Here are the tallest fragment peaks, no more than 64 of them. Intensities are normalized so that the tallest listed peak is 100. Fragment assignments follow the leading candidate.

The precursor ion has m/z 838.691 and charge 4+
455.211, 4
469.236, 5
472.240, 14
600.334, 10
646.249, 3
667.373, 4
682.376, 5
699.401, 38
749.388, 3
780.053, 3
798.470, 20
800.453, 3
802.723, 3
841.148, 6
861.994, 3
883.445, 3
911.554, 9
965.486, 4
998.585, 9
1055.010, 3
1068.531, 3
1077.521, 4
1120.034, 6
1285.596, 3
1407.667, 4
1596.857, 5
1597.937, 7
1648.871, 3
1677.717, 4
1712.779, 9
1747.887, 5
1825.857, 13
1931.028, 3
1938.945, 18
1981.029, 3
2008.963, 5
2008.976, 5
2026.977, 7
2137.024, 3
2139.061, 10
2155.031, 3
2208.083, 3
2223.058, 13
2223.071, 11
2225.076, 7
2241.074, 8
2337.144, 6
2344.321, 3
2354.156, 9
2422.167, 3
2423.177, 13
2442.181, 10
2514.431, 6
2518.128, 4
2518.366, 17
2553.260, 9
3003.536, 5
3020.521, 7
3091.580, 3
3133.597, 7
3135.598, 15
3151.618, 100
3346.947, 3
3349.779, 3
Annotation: y4 (472.240), y5 +K (600.334), y6 +V (699.401), y7 +V (798.470), y8 +L (911.554), y9 +S (998.585), y15 2+ (861.994), y27 (3151.618), b18 (2139.061), b20 +SQ (2354.156), y4-NH3 (455.211), y6-NH3 (682.376), y27-H2O (3133.597), b17-NH3 (2008.963), b19-H2O (2208.083), b20-NH3 (2337.144), b21-H2O (2423.177), internal-KPDQ (469.236)
Candidates, best first:
1. VTPDTDWAHLLQDHPWLLSQSLVVKPDQL, very likely, 90%
Modified residues: none; Matched intensity: 50%; Bonds covered: 9 of 28; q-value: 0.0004; From protein: ATP-citrate synthase (Acly, Q91V92); Protein positions: 34-62; Protein's organism: Mus musculus; Neutral mass: 3350.735 Da

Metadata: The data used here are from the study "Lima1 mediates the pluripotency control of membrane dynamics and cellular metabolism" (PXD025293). The sample was sourced from Mus musculus. The sample: treatment: proximity-dependent biotinylation of Lima1 interactors; extract: anti-biotin antibody enrichment of biotinylated peptides. Digestion protease: trypsin. The peptides were measured on timsTOF Pro. Where isotope peaks gave a fragment's charge, it was converted to its singly charged m/z.